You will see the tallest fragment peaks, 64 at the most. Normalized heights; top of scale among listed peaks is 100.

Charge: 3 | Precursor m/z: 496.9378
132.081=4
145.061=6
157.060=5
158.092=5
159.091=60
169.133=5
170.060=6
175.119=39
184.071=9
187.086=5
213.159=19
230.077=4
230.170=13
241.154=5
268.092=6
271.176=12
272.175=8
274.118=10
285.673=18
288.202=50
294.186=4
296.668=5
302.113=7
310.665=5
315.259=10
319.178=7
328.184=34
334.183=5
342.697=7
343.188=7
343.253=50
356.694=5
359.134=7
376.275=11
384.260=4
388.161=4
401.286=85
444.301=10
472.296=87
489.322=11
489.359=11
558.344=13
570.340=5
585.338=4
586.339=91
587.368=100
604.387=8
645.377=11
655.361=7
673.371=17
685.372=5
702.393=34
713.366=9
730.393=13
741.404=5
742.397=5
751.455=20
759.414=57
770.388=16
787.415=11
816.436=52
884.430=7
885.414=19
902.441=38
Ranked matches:
* [TMT6plex]-LENSGGDWILR, probability 99%
Molecular formula: C63[13C]4H106N17[15N]O20
Precursor mass error: -1.3 ppm
Share of listed intensity explained: 83%
Bonds covered: 10 of 10
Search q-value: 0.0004
Source protein: LysM domain-containing protein (CTHT_0025200, G0S5W8)
Location: 163-173
Taxon: Chaetomium thermophilum
Neutral mass: 1487.792 Da
Residues whose order the peaks leave open: none
Fragment assignments: 175.119 is y1, 288.202 is y2, 401.286 is y3, 587.368 is y4, 294.186 is y4^2, 702.393 is y5, 759.414 is y6, 816.436 is y7, 343.253 is b1, 472.296 is b2, 586.339 is b3, 673.371 is b4, 730.393 is b5, 787.415 is b6, 902.441 is b7, 158.092 is y1-NH3, 271.176 is y2-NH3, 384.260 is y3-NH3, 570.340 is y4-NH3, 285.673 is y4-NH3^2, 685.372 is y5-NH3, 342.697 is y5-H2O^2, 343.188 is y5-NH3^2, 741.404 is y6-H2O, 655.361 is b4-H2O, 713.366 is b5-NH3, 770.388 is b6-NH3, 884.430 is b7-H2O, 885.414 is b7-NH3, 315.259 is a1, 444.301 is a2, 558.344 is a3, 645.377 is a4, 145.061 is internal SG, 230.077 is internal GGD, 274.118 is internal DW-CO, 302.113 is internal DW, 359.134 is internal GDW, 159.091 is immonium W, 230.170 is tag ion

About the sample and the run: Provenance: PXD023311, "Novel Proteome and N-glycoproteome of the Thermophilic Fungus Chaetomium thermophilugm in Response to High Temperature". Taxonomy: Thermochaetoides thermophila. The sample: strain: CGMCC 3.17990; material: mycelium; medium: CCM medium; time: 3 days growth; temperature: 30, 50 and 55 °C mixed in one TMT set; fraction: 2. The proteins had been digested by trypsin. The spectra come from Q Exactive Plus, and fragmentation was by HCD.